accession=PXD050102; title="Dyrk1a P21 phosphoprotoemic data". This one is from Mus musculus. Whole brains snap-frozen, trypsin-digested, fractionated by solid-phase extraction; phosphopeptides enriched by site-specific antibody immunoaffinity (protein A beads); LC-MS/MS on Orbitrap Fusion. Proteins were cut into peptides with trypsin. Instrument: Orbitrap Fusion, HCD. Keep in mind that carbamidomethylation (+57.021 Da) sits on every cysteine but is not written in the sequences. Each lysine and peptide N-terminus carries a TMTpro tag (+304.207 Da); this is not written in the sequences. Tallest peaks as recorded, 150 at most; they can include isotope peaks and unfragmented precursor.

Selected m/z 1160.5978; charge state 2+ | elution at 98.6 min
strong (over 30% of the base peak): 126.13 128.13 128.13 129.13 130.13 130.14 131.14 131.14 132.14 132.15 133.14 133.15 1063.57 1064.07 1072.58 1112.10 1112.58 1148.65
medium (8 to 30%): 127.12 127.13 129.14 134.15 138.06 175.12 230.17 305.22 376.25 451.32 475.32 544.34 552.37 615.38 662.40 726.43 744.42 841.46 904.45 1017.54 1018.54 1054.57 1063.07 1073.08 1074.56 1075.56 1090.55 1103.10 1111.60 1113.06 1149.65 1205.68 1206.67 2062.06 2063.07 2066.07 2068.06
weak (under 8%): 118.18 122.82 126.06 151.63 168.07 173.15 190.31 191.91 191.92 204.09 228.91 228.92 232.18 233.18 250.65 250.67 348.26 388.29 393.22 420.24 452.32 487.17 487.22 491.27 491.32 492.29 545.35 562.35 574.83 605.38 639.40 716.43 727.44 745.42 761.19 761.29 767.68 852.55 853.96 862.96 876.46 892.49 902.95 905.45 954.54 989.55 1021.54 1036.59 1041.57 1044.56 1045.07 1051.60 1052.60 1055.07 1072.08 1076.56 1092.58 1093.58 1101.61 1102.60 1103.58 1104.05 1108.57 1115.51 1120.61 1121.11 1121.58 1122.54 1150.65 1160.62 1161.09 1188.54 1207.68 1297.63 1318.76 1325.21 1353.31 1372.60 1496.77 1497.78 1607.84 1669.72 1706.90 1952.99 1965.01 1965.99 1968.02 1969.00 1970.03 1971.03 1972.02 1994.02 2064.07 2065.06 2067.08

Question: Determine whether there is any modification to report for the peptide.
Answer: Yes (phosphorylation on S3).

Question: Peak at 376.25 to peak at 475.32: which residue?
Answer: The step is 99.07; valine (V) has residue mass 99.07 and matches it.

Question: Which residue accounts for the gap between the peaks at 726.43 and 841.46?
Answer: The gap is 115.03, which matches aspartate (D), residue mass 115.03.

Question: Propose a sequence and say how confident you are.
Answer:
#1 AVS(+79.97)AECLGPPLDSSTK (confidence 99%)

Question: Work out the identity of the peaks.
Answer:
reporter ion	126.13
reporter ion	127.12
reporter ion	127.13
reporter ion	128.13
reporter ion	128.13
reporter ion	129.13
reporter ion	129.14
reporter ion	130.13
reporter ion	130.14
reporter ion	131.14
reporter ion	131.14
reporter ion	132.14
reporter ion	132.15
reporter ion	133.14
reporter ion	133.15
reporter ion	134.15
tag ion	305.22
a1	348.26
b1	376.25
y1	451.32
y1 M+1	452.32
b2	475.32
b3-H3PO4	544.34
b3-H3PO4 M+1	545.35
y2	552.37
y8++	574.83
b4-H3PO4	615.38
y3	639.40
y4	726.43
y4 M+1	727.44
b5-H3PO4	744.42
b5-H3PO4 M+1	745.42
y5	841.46
b6-H3PO4	904.45
b6-H3PO4 M+1	905.45
y6	954.54
b7-H3PO4	1017.54
b7-H3PO4 M+1	1018.54
y7	1051.60
y7 M+1	1052.60
b8-H3PO4	1074.56
b8-H3PO4 M+1	1075.56
b8-H3PO4 M+2	1076.56
precursor-H3PO4++	1111.60
precursor-H3PO4++ M+1	1112.10
b7	1115.51
y8	1148.65
y8 M+1	1149.65
y8 M+2	1150.65
y9	1205.68
y9 M+1	1206.67
y9 M+2	1207.68
y10	1318.76
b12-H3PO4	1496.77
b12-H3PO4 M+1	1497.78
y12	1607.84